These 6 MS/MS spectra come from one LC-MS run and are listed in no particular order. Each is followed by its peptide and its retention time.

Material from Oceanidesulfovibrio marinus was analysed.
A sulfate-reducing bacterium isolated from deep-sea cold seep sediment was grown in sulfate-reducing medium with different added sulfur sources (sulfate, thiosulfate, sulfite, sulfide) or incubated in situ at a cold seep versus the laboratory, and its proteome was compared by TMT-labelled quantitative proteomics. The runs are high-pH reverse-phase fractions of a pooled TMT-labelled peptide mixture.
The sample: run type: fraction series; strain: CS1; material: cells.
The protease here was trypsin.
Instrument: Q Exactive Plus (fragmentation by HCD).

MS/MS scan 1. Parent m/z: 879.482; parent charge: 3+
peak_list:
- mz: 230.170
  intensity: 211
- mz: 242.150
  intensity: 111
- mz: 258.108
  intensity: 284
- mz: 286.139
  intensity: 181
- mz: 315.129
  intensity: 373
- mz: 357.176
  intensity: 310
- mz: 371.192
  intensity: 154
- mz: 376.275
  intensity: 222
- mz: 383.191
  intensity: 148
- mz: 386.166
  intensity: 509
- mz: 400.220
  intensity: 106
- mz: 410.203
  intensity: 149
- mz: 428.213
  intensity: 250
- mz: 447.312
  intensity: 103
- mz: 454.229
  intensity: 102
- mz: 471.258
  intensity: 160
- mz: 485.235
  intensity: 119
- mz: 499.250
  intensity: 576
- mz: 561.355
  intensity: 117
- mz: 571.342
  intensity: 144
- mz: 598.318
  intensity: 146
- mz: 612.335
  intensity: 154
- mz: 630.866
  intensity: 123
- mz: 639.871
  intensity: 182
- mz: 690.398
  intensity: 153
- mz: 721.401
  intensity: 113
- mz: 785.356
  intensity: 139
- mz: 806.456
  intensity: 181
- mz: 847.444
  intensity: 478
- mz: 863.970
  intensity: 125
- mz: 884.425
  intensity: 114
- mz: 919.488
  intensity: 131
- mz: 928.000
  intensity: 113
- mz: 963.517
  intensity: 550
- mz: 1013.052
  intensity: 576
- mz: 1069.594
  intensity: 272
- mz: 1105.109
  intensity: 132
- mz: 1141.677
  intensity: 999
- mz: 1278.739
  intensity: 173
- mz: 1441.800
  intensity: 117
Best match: AGIDAAIVAQDAVYHPQLIENAK(tmt) - near certain
Peak annotations:
- y1, 376.275
- y2, 447.312
- y3, 561.355
- y4, 690.398
- y8, 1141.677
- y8^2, 571.342
- y9, 1278.739
- y9^2, 639.871
- y10, 1441.800
- y10^2, 721.401
- y12^2, 806.456
- y13^2, 863.970
- y14^2, 928.000
- y15^2, 963.517
- y16^2, 1013.052
- y17^2, 1069.594
- y18^2, 1105.109
- b3, 242.150
- b4, 357.176
- b5, 428.213
- b6, 499.250
- b7, 612.335
- y9-18^2, 630.866
- y14-17^2, 919.488
- b5-18, 410.203
- a5, 400.220
- a6, 471.258
- internal DAA, 258.108
- internal GID, 286.139
- internal AQD, 315.129
- internal IDAA, 371.192
- internal AQDA, 386.166
- intact tag, 230.170
Retention time: 44.5 min

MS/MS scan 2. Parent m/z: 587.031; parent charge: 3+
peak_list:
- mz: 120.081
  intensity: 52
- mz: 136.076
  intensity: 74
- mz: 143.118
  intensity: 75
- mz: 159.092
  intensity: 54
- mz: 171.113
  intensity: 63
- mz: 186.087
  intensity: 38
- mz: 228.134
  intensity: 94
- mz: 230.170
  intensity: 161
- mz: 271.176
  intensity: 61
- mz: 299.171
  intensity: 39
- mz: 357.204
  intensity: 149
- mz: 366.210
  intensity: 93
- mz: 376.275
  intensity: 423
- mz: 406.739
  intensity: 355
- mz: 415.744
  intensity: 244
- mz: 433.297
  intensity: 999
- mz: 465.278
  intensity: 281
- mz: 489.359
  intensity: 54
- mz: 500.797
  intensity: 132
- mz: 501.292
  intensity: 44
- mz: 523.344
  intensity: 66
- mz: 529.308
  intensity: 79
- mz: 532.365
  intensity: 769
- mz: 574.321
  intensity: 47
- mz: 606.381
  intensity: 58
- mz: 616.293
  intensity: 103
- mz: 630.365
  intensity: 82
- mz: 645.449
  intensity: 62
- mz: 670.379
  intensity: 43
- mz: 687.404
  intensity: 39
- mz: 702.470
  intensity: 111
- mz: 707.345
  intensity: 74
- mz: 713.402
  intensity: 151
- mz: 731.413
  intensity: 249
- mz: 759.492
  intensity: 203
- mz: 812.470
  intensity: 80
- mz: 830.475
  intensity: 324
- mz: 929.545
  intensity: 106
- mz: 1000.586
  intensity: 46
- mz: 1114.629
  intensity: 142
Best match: (tmt)-SLAETVVAGGIVGK(tmt) - near certain
Peak annotations:
- y1, 376.275
- y2, 433.297
- y3, 532.365
- y4, 645.449
- y5, 702.470
- y6, 759.492
- b4, 630.365
- b5, 731.413
- b6, 830.475
- b7, 929.545
- b8, 1000.586
- b10, 1114.629
- b5-18, 713.402
- b6-18, 812.470
- internal VA-28, 143.118
- internal VA, 171.113
- internal AGG, 186.087
- internal VAG, 228.134
- internal AGGI, 299.171
- intact tag, 230.170
Retention time: 45.1 min

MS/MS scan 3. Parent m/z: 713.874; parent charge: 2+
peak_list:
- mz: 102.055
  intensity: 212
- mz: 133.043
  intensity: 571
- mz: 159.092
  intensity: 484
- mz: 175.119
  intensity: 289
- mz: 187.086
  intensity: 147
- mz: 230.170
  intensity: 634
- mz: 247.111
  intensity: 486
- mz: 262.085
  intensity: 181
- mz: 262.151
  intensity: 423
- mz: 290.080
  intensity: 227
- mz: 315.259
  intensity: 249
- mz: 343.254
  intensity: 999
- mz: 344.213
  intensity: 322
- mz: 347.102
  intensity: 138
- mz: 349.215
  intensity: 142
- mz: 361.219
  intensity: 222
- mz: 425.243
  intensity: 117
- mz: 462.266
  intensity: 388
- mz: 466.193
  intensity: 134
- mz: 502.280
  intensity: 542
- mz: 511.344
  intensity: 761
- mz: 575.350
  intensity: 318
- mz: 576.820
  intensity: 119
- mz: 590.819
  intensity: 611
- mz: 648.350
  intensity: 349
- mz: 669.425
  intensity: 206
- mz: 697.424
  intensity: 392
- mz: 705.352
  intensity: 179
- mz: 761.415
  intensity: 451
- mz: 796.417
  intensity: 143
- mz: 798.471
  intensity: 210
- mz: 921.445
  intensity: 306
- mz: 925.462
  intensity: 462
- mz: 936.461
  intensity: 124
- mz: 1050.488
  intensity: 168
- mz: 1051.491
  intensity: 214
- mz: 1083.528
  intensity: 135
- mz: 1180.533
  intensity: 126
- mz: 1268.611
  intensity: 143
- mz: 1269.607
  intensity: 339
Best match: (tmt)-NFGTFEVRPM - near certain
Peak annotations:
- y2, 247.111
- y4, 502.280
- y8, 936.461
- y9, 1083.528
- b1, 344.213
- b5, 796.417
- b6, 925.462
- b8^2, 590.819
- p-17^2, 705.352
- immonium E, 102.055
- intact tag, 230.170
Retention time: 41.3 min

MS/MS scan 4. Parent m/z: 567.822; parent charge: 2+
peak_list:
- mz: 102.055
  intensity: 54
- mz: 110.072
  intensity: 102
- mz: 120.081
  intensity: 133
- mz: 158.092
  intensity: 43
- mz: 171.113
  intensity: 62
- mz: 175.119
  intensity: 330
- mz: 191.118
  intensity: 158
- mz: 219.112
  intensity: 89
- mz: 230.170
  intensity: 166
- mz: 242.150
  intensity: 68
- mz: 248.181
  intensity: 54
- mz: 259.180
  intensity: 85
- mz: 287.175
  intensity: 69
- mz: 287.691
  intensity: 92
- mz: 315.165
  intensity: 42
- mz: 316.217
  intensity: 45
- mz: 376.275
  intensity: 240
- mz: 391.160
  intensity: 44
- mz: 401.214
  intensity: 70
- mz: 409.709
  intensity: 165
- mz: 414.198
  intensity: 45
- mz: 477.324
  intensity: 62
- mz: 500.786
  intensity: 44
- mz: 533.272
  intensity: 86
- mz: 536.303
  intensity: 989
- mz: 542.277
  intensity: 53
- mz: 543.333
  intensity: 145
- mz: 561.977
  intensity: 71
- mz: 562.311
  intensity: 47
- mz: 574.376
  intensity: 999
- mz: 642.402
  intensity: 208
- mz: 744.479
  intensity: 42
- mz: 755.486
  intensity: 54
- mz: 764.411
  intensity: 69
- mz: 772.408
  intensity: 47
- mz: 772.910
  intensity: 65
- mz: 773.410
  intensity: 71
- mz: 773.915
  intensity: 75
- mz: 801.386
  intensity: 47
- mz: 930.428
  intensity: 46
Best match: AFGDGLPTK(tmt) - near certain
Peak annotations:
- y1, 376.275
- y2, 477.324
- y3, 574.376
- y5, 744.479
- b2, 219.112
- b4, 391.160
- a2, 191.118
- immonium F, 120.081
- intact tag, 230.170
Retention time: 27.5 min

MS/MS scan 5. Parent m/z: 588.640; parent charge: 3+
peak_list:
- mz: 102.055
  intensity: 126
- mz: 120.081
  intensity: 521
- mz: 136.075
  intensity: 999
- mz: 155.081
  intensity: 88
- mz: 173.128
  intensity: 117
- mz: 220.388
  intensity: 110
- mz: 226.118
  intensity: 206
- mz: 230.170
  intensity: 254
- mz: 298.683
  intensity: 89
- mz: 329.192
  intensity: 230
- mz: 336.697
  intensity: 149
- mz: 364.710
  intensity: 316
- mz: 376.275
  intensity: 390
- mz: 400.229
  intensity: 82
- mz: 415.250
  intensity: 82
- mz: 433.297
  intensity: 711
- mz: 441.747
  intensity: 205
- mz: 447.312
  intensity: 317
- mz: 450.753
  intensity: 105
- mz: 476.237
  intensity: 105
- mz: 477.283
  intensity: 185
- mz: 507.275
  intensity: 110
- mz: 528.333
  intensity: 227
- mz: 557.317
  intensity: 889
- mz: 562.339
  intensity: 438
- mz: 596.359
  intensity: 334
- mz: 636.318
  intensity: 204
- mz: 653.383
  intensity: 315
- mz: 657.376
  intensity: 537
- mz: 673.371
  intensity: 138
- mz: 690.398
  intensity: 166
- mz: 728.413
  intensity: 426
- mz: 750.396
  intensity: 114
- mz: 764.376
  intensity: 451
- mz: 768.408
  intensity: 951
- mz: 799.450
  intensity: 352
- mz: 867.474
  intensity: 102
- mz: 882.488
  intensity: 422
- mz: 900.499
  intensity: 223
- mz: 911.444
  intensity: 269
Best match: (tmt)-NYEQFYQN(deam)AK(tmt) - near certain
Peak annotations:
- y1, 376.275
- y2, 447.312
- y3, 562.339
- y4, 690.398
- b2, 507.275
- b3, 636.318
- b4, 764.376
- b5, 911.444
- y4-17, 673.371
- immonium E, 102.055
- immonium F, 120.081
- immonium Y, 136.075
- intact tag, 230.170
Retention time: 29.3 min

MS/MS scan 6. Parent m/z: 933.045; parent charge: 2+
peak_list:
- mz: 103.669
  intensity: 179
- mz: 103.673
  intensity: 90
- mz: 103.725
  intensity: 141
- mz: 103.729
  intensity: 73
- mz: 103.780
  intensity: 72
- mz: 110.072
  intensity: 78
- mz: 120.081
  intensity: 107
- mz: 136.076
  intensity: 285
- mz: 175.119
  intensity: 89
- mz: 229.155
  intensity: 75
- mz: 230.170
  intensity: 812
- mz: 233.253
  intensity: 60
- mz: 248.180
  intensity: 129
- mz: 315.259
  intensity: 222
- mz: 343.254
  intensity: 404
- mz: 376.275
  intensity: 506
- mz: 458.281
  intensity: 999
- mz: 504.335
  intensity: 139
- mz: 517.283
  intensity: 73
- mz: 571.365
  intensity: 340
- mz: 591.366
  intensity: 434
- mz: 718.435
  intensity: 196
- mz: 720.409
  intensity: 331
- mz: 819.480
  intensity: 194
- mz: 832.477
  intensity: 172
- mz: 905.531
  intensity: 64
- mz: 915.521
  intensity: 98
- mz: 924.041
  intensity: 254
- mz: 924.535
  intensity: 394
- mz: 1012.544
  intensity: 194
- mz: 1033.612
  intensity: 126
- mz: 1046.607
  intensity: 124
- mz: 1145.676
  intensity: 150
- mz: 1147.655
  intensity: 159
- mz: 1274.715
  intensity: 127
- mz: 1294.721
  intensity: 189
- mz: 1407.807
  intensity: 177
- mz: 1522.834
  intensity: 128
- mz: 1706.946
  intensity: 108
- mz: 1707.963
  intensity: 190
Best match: (tmt)-IDIFNTLVESQK(tmt) - near certain
Peak annotations:
- y1, 376.275
- y2, 504.335
- y3, 591.366
- y4, 720.409
- y5, 819.480
- y7, 1033.612
- y8, 1147.655
- y9, 1294.721
- y10, 1407.807
- y11, 1522.834
- b1, 343.254
- b2, 458.281
- b3, 571.365
- b4, 718.435
- b5, 832.477
- b7, 1046.607
- b8, 1145.676
- b9, 1274.715
- b6-18, 915.521
- a1, 315.259
- p-18^2, 924.041
- p-17^2, 924.535
- immonium F, 120.081
- intact tag, 230.170
Retention time: 55.8 min